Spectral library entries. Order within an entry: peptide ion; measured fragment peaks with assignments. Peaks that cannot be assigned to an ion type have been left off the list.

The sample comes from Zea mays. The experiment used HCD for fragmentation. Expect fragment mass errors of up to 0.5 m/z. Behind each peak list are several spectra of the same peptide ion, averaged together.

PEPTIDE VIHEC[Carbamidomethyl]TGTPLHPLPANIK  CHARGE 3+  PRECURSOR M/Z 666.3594
moz:147.15 | ab:25 | ann:y1 / moz:350.28 | ab:26 | ann:b3
moz:374.26 | ab:8 | ann:y3 / moz:542.42 | ab:69 | ann:y5
moz:543.42 | ab:15 | ann:y5 13C / moz:623.56 | ab:12 | ann:b11^2+
moz:633.57 | ab:9 | ann:y17^3+ / moz:655.52 | ab:9 | ann:y6
moz:752.56 | ab:100 | ann:y7 / moz:760.27 | ab:14 | ann:y14^2+
moz:797.43 | ab:6 | ann:b7 / moz:812.65 | ab:7 | ann:b15^2+
moz:893.25 | ab:15 | ann:y16^2+ / moz:898.49 | ab:25 | ann:b8
moz:1099.76 | ab:13 | ann:y10 / moz:1100.82 | ab:6 | ann:y10 13C
moz:1108.62 | ab:27 | ann:b10
Confidence in the match: secure, 99%

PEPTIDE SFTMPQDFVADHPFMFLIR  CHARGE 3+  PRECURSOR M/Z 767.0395
moz:157.18 | ab:14 | ann:y1-H2O / moz:175.21 | ab:14 | ann:y1
moz:207.18 | ab:100 | ann:a2 / moz:217.21 | ab:6 | ann:b2-H2O
moz:235.15 | ab:50 | ann:b2 / moz:318.26 | ab:59 | ann:b3-H2O
moz:336.26 | ab:44 | ann:b3 / moz:548.45 | ab:10 | ann:y4
moz:624.07 | ab:7 | ann:y10^2+ / moz:679.49 | ab:10 | ann:y5
moz:747.21 | ab:17 | ann:y12^2+ / moz:804.73 | ab:20 | ann:y13^2+
moz:826.58 | ab:9 | ann:y6 / moz:868.74 | ab:12 | ann:y14^2+
moz:917.29 | ab:94 | ann:y15^2+ / moz:923.64 | ab:88 | ann:y7
moz:924.61 | ab:38 | ann:y7 13C / moz:982.79 | ab:10 | ann:y16^2+
moz:1060.71 | ab:68 | ann:y8 / moz:1061.67 | ab:34 | ann:y8 13C
moz:1175.66 | ab:19 | ann:y9 / moz:1176.66 | ab:12 | ann:y9 13C
moz:1246.71 | ab:43 | ann:y10 / moz:1247.68 | ab:27 | ann:y10 13C
moz:1345.83 | ab:16 | ann:y11 / moz:1346.81 | ab:10 | ann:y11 13C
moz:1492.88 | ab:8 | ann:y12 / moz:1493.99 | ab:6 | ann:y12 13C
moz:1607.92 | ab:11 | ann:y13 / moz:1608.92 | ab:8 | ann:y13 13C
Confidence in the match: secure, 99%

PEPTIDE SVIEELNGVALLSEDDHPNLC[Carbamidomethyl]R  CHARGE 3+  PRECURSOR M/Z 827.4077
moz:157.18 | ab:10 | ann:y1-H2O / moz:159.11 | ab:79 | ann:a2
moz:175.13 | ab:16 | ann:y1 / moz:187.17 | ab:51 | ann:b2
moz:300.24 | ab:21 | ann:b3 / moz:335.23 | ab:10 | ann:y2
moz:429.27 | ab:13 | ann:b4 / moz:530.37 | ab:13 | ann:a5
moz:540.35 | ab:18 | ann:b5-H2O / moz:558.37 | ab:14 | ann:b5
moz:562.35 | ab:10 | ann:y4 / moz:621.92 | ab:27 | ann:y10^2+
moz:659.43 | ab:100 | ann:y5 / moz:660.43 | ab:25 | ann:y5 13C
moz:678.54 | ab:33 | ann:y11^2+ / moz:735.10 | ab:33 | ann:y12^2+
moz:765.41 | ab:11 | ann:y20^3+ / moz:770.64 | ab:72 | ann:y13^2+
moz:796.49 | ab:85 | ann:y6 / moz:797.51 | ab:26 | ann:y6 13C
moz:820.18 | ab:18 | ann:y14^2+ / moz:848.69 | ab:53 | ann:y15^2+
moz:905.74 | ab:59 | ann:y16^2+ / moz:911.48 | ab:27 | ann:y7
moz:962.35 | ab:39 | ann:y17^2+ / moz:1009.54 | ab:10 | ann:y8-NH3
moz:1026.70 | ab:60 | ann:y18^2+ / moz:1091.24 | ab:44 | ann:y19^2+
moz:1147.89 | ab:22 | ann:y20^2+ / moz:1155.56 | ab:20 | ann:y9
moz:1242.59 | ab:87 | ann:y10 / moz:1243.61 | ab:42 | ann:y10 13C
moz:1355.68 | ab:58 | ann:y11 / moz:1356.70 | ab:27 | ann:y11 13C
moz:1468.76 | ab:27 | ann:y12 / moz:1469.77 | ab:16 | ann:y12 13C
moz:1539.76 | ab:36 | ann:y13 / moz:1540.78 | ab:27 | ann:y13 13C
Confidence in the match: secure, 99%